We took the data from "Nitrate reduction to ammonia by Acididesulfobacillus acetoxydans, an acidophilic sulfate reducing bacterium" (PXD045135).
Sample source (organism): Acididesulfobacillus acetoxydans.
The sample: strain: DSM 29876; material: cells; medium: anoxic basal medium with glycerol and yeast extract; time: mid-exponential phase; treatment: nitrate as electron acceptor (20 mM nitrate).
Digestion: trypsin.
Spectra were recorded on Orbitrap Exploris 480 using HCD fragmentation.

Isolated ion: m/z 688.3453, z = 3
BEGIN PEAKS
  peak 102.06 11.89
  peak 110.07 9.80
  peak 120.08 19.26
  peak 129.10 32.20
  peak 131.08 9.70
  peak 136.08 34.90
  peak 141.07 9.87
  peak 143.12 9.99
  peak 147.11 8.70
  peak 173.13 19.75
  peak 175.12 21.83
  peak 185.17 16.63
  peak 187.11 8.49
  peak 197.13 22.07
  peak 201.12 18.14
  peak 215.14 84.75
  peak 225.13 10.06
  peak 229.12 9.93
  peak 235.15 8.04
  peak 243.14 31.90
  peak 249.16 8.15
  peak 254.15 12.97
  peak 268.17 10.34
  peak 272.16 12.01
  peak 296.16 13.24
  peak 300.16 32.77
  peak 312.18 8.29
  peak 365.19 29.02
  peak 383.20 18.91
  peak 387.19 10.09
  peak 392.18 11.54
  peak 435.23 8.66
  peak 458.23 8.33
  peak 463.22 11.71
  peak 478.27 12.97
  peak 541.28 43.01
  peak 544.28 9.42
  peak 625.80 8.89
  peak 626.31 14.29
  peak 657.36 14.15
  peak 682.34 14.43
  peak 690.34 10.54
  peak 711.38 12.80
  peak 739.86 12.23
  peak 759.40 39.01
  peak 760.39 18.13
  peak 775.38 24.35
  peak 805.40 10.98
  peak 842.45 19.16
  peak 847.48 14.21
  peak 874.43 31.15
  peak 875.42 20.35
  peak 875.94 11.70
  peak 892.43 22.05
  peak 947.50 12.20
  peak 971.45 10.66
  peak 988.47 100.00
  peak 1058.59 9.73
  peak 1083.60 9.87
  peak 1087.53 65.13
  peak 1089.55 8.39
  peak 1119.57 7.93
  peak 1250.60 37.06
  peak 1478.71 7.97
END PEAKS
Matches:
  ELASLADLYVNDAFGTAHR: very high
Mods: none | Elemental formula: C91H139N25O30 | Monoisotopic mass: 2062.0120 Da | Precursor error: +1.0 ppm | Bonds covered: 12 of 18 | From protein: Phosphoglycerate kinase (pgk, A0A8S0WDY2) | Protein positions: 134-152 | Order not shown by the fragments: E1-L2, A3-L5, A13-F14, G15-A17
Annotation: 102.06 a1; 110.07 Imm-H; 120.08 Imm-F; 136.08 Imm-Y; 173.13 int SL-CO; 175.12 y1; 201.12 int SL; 215.14 a2; 225.13 b2-H2O; 229.12 int DL; 243.14 b2; 254.15 int LAS-H2O; 272.16 int LAS; 296.16 b3-H2O; 300.16 int LAD; 312.18 y2; 383.20 b4-H2O; 387.19 int SLAD; 392.18 int DLY; 463.22 int ADLY; 541.28 y5; 544.28 y10++; 625.80 y11++; 682.34 y12++; 739.86 y13++; 759.40 y7; 775.38 y14++; 874.43 y8; 988.47 y9; 1087.53 y10; 1250.60 y11; 1478.71 y13